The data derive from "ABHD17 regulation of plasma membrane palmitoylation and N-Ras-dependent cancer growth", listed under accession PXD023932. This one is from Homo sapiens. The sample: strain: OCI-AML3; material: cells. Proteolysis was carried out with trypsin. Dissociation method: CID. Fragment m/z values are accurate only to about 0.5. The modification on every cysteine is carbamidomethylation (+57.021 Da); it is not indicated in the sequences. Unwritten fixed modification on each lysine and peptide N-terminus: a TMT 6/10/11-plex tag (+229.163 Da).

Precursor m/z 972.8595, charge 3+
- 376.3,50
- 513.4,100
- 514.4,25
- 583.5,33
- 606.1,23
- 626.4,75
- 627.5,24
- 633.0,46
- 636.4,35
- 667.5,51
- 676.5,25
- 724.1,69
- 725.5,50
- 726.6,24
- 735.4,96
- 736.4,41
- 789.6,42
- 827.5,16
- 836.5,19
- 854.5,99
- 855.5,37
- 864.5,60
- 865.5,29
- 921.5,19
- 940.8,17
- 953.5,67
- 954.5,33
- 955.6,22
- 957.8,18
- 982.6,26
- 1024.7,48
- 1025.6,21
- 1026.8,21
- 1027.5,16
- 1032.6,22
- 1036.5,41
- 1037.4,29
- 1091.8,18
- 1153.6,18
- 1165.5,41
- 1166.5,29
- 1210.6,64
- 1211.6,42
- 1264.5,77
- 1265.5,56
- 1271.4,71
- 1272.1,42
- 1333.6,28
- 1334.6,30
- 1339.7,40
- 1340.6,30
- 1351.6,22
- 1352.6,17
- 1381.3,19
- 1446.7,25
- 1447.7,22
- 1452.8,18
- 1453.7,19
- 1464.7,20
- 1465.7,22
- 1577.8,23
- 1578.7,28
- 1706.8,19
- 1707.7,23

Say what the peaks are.
mz,ion
376.3,y1+
513.4,y2+
626.4,y3+
725.5,y4+
854.5,y5+
953.5,y6+
1024.7,y7+
1153.6,y8+
1210.6,y9+
606.1,y9++
1339.7,y10+
1452.8,y11+
827.5,y13++
1027.5,y17++
1091.8,y18++
636.4,b4+
735.4,b5+
864.5,b6+
921.5,b7+
1036.5,b8+
1165.5,b9+
1264.5,b10+
1351.6,b11+
676.5,b11++
1464.7,b12+
1577.8,b13+
789.6,b13++
1706.8,b14+
982.6,b17++
1271.4,b22++
1333.6,b11-H2O+
667.5,b11-H2O++
724.1,b12-H2O++
836.5,y5-H2O+ or a6+
514.4,y2+ isotope
627.5,y3+ isotope
726.6,y4+ isotope
736.4,b5+ isotope
855.5,y5+ isotope
865.5,b6+ isotope
954.5,y6+ isotope
1025.6,y7+ isotope
1037.4,b8+ isotope
1166.5,b9+ isotope
1211.6,y9+ isotope
1265.5,b10+ isotope
1340.6,y10+ isotope
1352.6,b11+ isotope
1453.7,y11+ isotope
1465.7,b12+ isotope
1578.7,b13+ isotope
1707.7,b14+ isotope

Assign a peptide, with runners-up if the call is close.
1. AYTAVEGDEVSLLEGEAVEVIHK | 0.99

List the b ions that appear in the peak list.
b4, b5, b6, b7, b8, b9, b10, b11, b12, b13, b14, b17 and b22.